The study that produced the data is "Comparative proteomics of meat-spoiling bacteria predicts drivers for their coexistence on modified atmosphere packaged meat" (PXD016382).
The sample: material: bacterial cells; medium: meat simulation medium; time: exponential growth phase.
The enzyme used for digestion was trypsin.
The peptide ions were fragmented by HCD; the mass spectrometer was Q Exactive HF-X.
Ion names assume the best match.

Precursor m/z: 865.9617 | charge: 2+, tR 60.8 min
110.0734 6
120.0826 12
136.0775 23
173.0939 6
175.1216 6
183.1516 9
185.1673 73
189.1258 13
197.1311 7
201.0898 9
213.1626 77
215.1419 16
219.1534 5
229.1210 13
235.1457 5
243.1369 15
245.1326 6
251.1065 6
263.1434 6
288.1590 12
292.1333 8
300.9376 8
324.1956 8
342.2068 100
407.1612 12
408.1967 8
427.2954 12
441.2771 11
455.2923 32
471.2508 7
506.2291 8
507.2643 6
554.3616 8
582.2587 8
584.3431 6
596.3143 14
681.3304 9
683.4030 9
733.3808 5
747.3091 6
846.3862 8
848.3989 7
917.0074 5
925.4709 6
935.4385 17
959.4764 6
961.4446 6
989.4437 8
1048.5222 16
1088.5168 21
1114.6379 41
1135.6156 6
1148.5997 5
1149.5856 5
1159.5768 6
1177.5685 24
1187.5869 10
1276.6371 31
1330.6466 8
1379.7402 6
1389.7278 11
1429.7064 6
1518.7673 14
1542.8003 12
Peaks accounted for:
y2 189.1258
y5 596.3143
y6 733.3808
y7 848.3989
y8 935.4385
y9 1048.5222
y10 1177.5685
y11 1276.6371
y12 1389.7278
y13 1518.7673
b2 213.1626
b3 342.2068
b4 455.2923
b5 554.3616
b6 683.4030
b10 1135.6156
b12 1379.7402
b13 1542.8003
b3-H2O 324.1956
a2 185.1673
a4 427.2954
EI-CO internal 215.1419
VE internal 229.1210
YV-CO internal 235.1457
EI internal 243.1369
PF internal 245.1326
YV internal 263.1434
PFY internal 408.1967
VEIV internal 441.2771
EIVE internal 471.2508
PFYV internal 507.2643
imm H 110.0734
imm F 120.0826
imm Y 136.0775
Candidates, best first:
  LVEIVELSDHPFYVA (99%)
Chemical formula: C82H123N17O24; Calculated monoisotopic mass: 1729.8927 Da; Explained intensity: 70%; Order not shown by the fragments: L1-V2, P11-F12, V14-A15